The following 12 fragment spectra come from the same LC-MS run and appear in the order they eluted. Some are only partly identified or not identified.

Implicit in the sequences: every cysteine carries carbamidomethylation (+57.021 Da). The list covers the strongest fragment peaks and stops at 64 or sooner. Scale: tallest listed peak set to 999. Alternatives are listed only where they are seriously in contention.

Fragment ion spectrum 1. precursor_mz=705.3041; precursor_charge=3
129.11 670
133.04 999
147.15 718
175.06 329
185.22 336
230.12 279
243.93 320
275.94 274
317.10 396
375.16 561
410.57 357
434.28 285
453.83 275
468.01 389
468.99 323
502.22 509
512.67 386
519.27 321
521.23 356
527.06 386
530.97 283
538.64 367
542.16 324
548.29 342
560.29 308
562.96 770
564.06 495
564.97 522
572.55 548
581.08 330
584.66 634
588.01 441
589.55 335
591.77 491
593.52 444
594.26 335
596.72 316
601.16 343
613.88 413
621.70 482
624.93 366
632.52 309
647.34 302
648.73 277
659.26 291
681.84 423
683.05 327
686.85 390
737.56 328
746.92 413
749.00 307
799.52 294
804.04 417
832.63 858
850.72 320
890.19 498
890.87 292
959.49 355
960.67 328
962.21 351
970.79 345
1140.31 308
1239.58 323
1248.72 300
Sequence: SSCDGDENSTTGERLENNK as its M+1 isotope - firm, 99%
Elemental formula: C79H129N27O39S
Organism: Saccharomyces cerevisiae
Peak labels: 129.11 y1-H2O+, 147.15 y1+, 175.06 b2+, 375.16 y3+, 527.06 b10++, 530.97 y9++, 581.08 y10++, 624.93 y11++, 681.84 y12++, 749.00 b14++, 804.04 y14++, 832.63 y15++, 890.19 y16++, 959.49 y8+, 1248.72 y11+

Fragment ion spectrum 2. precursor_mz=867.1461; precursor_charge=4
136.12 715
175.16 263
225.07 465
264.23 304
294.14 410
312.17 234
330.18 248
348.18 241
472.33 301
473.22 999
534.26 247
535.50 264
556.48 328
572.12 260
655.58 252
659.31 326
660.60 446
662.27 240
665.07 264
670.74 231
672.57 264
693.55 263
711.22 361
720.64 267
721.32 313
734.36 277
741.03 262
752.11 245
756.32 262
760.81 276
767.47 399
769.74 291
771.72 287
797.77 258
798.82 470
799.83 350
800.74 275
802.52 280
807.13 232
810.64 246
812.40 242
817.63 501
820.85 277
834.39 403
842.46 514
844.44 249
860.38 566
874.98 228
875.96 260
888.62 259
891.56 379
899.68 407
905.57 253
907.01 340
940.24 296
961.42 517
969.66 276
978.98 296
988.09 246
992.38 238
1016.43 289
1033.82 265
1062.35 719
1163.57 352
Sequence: SHS(ph)HSAATRPTLNNINNTGM(ox)TTTTSNGEPNSR as its M+1 isotope - speculative, 30%; SHSHS(ph)AATRPTLNNINNTGM(ox)TTTTSNGEPNSR as its M+1 isotope - speculative, 30%; SHSHSAAT(ph)RPTLNNINNTGM(ox)TTTTSNGEPNSR as its M+1 isotope - speculative, 15%; SHSHSAATRPT(ph)LNNINNTGM(ox)TTTTSNGEPNSR as its M+1 isotope - speculative, 15%
The doubt is over which residue is modified.
Organism: Saccharomyces cerevisiae
Peak labels (top candidate): 175.16 y1+, 225.07 b2+, 294.14 b3-H3PO4+, 330.18 y6++, 473.22 y4+, 659.31 y6+, 721.32 b13++, 756.32 y7-NH3+, 834.39 b15++, 860.38 y8+, 891.56 b16++, 899.68 y17++ or b17-H3PO4++, 961.42 y9+, 1062.35 y10+, 1163.57 y11+

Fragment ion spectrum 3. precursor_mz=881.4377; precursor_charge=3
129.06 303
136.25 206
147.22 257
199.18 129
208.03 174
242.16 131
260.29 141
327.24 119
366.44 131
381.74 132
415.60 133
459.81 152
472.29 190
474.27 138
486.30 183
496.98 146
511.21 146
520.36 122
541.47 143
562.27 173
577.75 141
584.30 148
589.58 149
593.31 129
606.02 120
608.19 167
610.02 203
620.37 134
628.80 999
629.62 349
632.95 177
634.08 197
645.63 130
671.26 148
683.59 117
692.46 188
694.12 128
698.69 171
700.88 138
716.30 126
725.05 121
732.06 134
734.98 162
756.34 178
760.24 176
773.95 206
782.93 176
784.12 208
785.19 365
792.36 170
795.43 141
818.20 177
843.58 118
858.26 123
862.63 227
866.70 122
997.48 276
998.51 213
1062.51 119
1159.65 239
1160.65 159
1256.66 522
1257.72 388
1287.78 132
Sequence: KIKSSTS(ph)VQSSATPPSNTSSNPDIK as its M+1 isotope - speculative, 20%; KIKSS(ph)TSVQSSATPPSNTSSNPDIK as its M+1 isotope - speculative, 15%; KIKS(ph)STSVQSSATPPSNTSSNPDIK as its M+1 isotope - speculative, 15%; KIKSSTSVQSS(ph)ATPPSNTSSNPDIK as its M+1 isotope - speculative, 10%
The doubt is over which residue is modified.
Peak labels (top candidate): 129.06 y1-H2O+, 147.22 y1+, 242.16 b2+ or y2-H2O+, 260.29 y2+, 472.29 y4+, 520.36 b9++, 628.80 y12++, 634.08 b12-H2O++, 785.19 b16-H3PO4++, 795.43 b7-NH3+, 1062.51 y10+, 1159.65 y11+, 1160.65 y11+ isotope, 1256.66 y12+, 1257.72 y12+ isotope, 1287.78 b13-H3PO4+

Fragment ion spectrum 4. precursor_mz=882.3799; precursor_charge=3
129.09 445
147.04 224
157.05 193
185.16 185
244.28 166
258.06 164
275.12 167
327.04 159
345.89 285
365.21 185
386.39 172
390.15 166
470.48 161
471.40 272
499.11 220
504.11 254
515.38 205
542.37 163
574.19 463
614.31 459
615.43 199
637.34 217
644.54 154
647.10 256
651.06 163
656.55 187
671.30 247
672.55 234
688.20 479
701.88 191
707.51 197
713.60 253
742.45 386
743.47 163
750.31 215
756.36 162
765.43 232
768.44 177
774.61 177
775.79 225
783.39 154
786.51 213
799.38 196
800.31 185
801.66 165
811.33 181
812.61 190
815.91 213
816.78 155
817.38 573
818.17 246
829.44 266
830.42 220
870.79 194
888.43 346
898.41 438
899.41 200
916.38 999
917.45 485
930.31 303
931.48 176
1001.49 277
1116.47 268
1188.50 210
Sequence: TRQIDGASSPSSNEDALES(ph)DNNEK as its M+1 isotope - firm, 98%
Elemental formula: C100H163N32O50P
Organism: Saccharomyces cerevisiae
Peak labels: 129.09 y1-H2O+, 147.04 y1+, 258.06 b2+ or y2-H2O+, 390.15 y3+, 504.11 y4+, 614.31 b5+, 615.43 b5+ isotope, 671.30 b6+, 688.20 y6-H3PO4+, 742.45 b7+, 743.47 b7+ isotope, 811.33 b8-H2O+, 817.38 y7-H3PO4+, 829.44 b8+, 888.43 a9+, 898.41 b9-H2O+, 916.38 b9+, 917.45 b9+ isotope, 930.31 b18++ or y8-H3PO4+, 1001.49 y9-H3PO4+, 1116.47 y10-H3PO4+

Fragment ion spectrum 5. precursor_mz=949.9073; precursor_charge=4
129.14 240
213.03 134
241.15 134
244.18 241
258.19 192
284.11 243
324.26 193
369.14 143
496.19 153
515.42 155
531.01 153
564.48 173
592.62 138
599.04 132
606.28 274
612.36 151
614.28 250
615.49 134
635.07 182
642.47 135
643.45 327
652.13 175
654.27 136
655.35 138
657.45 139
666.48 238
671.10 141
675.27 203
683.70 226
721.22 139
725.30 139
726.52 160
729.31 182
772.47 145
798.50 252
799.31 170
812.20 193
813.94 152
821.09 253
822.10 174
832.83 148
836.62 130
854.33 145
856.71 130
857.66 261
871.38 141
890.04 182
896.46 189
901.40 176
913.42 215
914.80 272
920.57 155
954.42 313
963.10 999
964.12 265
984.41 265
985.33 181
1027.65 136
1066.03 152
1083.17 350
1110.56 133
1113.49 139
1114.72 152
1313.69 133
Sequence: QGNNEETDKETGVIEEPDAVNDAEEADS(ph)DHSSRK as its M+1 isotope - fair, 70%; QGNNEETDKETGVIEEPDAVN(deam)DAEEADS(ph)DHSSRK - speculative, 10%
Either deamidation, or the instrument picked a heavier isotope.
Organism: Saccharomyces cerevisiae
Peak labels (top candidate): 129.14 y1-H2O+, 606.28 y10++, 614.28 y5+, 643.45 b12-H2O++, 654.27 b6-H2O+, 657.45 y12-H3PO4++, 729.31 y6+, 896.46 y7+, 913.42 y8-H3PO4+, 954.42 y17-H2O++, 963.10 y18-H3PO4++ or y17++, 984.41 y9-H3PO4+ or b18-H2O++, 1027.65 y19-H3PO4++, 1113.49 y10-H3PO4+

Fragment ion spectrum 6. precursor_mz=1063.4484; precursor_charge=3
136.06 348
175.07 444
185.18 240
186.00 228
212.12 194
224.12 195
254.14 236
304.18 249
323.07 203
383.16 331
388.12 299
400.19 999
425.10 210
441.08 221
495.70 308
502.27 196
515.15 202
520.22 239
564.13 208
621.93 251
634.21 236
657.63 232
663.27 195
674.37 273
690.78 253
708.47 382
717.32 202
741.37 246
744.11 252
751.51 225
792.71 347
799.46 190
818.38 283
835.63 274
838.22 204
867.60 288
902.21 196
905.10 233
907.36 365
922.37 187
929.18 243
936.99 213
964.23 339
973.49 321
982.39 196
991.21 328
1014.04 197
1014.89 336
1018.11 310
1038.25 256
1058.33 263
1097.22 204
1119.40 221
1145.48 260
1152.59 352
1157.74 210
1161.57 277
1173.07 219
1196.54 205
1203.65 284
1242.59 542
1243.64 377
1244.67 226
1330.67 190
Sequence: SPSNSSLNTSVAS(ph)SN(deam)EESSPHTSNCLEER - speculative, 20%; SPSN(deam)SSLNTSVAS(ph)SNEESSPHTSNCLEER - speculative, 20%; SPSNSSLNTSVASSNEESS(ph)PHTSNCLEER as its M+1 isotope - speculative, 5%; SPSNSS(ph)LNTSVASSNEESSPHTSNCLEER as its M+1 isotope - speculative, 5%
Peak labels (top candidate): 175.07 y1+, 185.18 b2+, 254.14 b3-H2O+, 304.18 y2+, 621.93 y10++, 838.22 y14++ or b17-H3PO4++, 907.36 y7+, 1058.33 y18++ or y19-H3PO4++, 1145.48 y9+ or b12+, 1152.59 y21-H3PO4++, 1242.59 y10+, 1243.64 y10+ isotope

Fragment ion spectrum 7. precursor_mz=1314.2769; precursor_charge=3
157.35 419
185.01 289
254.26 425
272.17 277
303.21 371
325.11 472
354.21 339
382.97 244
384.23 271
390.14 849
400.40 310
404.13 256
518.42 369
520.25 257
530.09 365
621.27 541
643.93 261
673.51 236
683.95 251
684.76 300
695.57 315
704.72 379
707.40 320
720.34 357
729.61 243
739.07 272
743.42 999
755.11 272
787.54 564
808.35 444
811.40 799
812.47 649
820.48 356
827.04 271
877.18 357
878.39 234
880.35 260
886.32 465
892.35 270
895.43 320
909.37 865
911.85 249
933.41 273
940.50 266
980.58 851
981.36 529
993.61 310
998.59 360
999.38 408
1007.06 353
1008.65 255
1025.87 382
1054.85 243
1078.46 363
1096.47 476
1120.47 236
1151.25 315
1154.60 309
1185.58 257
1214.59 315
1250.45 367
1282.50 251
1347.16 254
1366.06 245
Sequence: QTAVTHTVAAPSSMGSNFSSIPSSAPSSGVADS(ph)PQQSQR as its M+1 isotope - good, 90%
Elemental formula: C159H256N49O64PS
Organism: Saccharomyces cerevisiae
Peak labels: 303.21 y2+, 390.14 y3+, 400.40 b4+, 518.42 y4+, 720.34 b15++, 743.42 y6+, 892.35 y7-H2O+ or b9-NH3+, 909.37 b9+, 933.41 y18++, 980.58 b10+, 998.59 y9-H3PO4+, 1096.47 y9+, 1154.60 y11-H3PO4+

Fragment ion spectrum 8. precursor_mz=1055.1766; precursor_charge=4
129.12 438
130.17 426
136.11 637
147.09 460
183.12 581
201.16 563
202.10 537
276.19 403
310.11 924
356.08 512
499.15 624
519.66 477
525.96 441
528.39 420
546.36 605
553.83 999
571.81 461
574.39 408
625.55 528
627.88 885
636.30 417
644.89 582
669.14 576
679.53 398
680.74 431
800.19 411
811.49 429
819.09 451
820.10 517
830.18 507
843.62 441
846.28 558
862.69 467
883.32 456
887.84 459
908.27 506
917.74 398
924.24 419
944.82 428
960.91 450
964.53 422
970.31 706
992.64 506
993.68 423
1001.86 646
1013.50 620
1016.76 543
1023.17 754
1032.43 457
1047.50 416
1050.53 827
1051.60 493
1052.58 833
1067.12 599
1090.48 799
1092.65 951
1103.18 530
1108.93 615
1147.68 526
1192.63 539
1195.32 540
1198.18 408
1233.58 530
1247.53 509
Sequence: unidentified

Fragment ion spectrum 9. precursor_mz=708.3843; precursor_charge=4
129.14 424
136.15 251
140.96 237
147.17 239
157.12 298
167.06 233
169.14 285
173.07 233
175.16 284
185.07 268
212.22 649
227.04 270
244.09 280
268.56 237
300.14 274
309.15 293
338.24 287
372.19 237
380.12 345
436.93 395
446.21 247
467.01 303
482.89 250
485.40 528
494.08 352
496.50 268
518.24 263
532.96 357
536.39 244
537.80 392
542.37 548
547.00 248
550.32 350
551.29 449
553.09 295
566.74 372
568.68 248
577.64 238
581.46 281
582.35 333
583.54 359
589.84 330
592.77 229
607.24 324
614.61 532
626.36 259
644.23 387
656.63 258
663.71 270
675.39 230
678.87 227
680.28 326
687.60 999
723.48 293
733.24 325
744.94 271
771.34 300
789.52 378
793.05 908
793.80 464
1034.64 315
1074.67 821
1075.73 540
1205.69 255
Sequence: ESKGT(ph)PPLNQLPNPAMPLLHRPTLK as its M+1 isotope - tentative, 50%; ES(ph)KGTPPLNQLPNPAMPLLHRPTLK as its M+1 isotope - tentative, 45%
The doubt is over which residue is modified.
Organism: Saccharomyces cerevisiae
Peak labels (top candidate): 129.14 y1-H2O+, 147.17 y1+, 173.07 b3++, 485.40 b5-H3PO4+, 518.24 b10-H3PO4++, 566.74 b10++ or y15+++, 582.35 b6-H3PO4+, 614.61 y5+, 680.28 b6+, 687.60 y12++, 793.05 y14++, 1034.64 b10-H3PO4+, 1074.67 y9+, 1205.69 y10+

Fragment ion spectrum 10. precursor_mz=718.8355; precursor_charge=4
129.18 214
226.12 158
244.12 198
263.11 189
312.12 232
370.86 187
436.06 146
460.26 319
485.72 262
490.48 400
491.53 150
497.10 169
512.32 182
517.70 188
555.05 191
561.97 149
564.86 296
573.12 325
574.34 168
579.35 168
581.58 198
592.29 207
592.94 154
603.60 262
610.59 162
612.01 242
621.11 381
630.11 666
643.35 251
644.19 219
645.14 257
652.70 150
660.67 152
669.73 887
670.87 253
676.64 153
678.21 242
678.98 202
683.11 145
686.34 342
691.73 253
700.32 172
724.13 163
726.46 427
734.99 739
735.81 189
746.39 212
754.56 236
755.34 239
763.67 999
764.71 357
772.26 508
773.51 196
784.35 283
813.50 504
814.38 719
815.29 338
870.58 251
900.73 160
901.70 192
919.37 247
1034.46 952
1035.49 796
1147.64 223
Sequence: DRLEEEFDLTGPINNS(ph)QGSVDSGRR as its M+1 isotope - tentative, 40%; DRLEEEFDLTGPINNSQGS(ph)VDSGRR as its M+1 isotope - speculative, 25%; DRLEEEFDLTGPINNSQGSVDS(ph)GRR as its M+1 isotope - speculative, 20%
The doubt is over which residue is modified.
Organism: Saccharomyces cerevisiae
Peak labels (top candidate): 244.12 a2+, 460.26 b7++, 490.48 y14-H3PO4+++ or y13+++, 517.70 b8++, 564.86 y10++, 630.11 y12-H3PO4++, 643.35 b5+, 686.34 y13-H3PO4++, 734.99 y14-H3PO4++ or y13++, 755.34 b6-NH3+, 763.67 y15-H3PO4++, 772.26 b6+, 784.35 y14++, 870.58 y17-H3PO4++, 919.37 b7+ or y17++, 1034.46 b8+, 1035.49 b8+ isotope, 1147.64 b9+

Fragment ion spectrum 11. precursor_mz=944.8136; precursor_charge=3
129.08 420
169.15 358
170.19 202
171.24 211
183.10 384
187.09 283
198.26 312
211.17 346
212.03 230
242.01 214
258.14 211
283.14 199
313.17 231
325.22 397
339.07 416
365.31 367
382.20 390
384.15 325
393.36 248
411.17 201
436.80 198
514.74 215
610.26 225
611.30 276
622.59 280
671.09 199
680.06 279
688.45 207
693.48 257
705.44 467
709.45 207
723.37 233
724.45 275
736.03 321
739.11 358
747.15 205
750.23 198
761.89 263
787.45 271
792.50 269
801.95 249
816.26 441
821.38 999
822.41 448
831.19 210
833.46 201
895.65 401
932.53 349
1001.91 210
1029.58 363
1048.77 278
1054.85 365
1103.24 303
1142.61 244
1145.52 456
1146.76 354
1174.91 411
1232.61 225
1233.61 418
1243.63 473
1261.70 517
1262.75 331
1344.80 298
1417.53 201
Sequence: TPNAVYREENSPIQSPVQPILSS(ph)PK as its M+1 isotope - good, 90%; TPNAVYREENSPIQSPVQPILS(ph)SPK as its M+1 isotope - speculative, 5%
The doubt is over which residue is modified.
Elemental formula: C121H196N33O43P
Organism: Saccharomyces cerevisiae
Peak labels (top candidate): 129.08 y1-H2O+, 313.17 b3+ or y3-H3PO4+, 384.15 b4+, 411.17 y3+, 611.30 y5+, 680.06 b12++, 688.45 y13-H3PO4++, 723.37 y7-H3PO4+, 724.45 y6+, 821.38 y7+, 822.41 y7+ isotope, 1054.85 b19++, 1145.52 y10+, 1174.91 y20++, 1232.61 y11+, 1261.70 b11+, 1262.75 b11+ isotope

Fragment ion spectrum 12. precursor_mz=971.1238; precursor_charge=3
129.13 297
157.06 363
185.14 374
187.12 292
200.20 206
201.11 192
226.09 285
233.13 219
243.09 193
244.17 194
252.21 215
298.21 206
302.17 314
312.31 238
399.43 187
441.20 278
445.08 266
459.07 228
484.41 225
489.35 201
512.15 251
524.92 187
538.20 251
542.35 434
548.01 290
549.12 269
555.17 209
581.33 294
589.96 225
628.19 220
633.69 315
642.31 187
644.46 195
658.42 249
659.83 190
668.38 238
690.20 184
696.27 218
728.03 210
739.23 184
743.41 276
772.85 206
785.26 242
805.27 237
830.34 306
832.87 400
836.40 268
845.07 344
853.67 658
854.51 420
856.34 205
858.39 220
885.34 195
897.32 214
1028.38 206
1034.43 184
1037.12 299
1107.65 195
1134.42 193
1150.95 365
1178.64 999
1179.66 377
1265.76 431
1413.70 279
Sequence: SPMYS(ph)PLDFSPPVFSPNHSQLQQAR as its M+1 isotope - fair, 80%; S(ph)PMYSPLDFSPPVFSPNHSQLQQAR as its M+1 isotope - speculative, 10%; SPMYSPLDFS(ph)PPVFSPNHSQLQQAR as its M+1 isotope - speculative, 5%
The doubt is over which residue is modified.
Organism: Saccharomyces cerevisiae
Peak labels (top candidate): 157.06 a2+ or y1-H2O+, 185.14 b2+, 298.21 b3-H2O+, 484.41 y8++ or y4-H2O+, 589.96 y10++, 628.19 b5-H2O+, 633.69 y11++, 743.41 y6+ or b6+, 805.27 y14++, 830.34 y7+, 853.67 y15++, 856.34 b7+, 897.32 y16++, 1028.38 y18++, 1107.65 b10-H3PO4+, 1178.64 y10+, 1179.66 y10+ isotope, 1265.76 y11+

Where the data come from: Taxonomy: Saccharomyces cerevisiae. The study examines how the TORC1 regulators Ait1, Gcn2 and SEAC/GATOR tune TORC1 signalling in budding yeast as cells shift from glutamine to proline medium and then to complete nitrogen starvation. Phosphoproteomics, with total protein measured from the enrichment flow-through, is compared across mutant strains and nitrogen conditions. Proteins were subjected to digestion with trypsin. Instrument: Orbitrap Fusion Lumos. Low-resolution MS/MS; allow 0.5 m/z on fragment masses.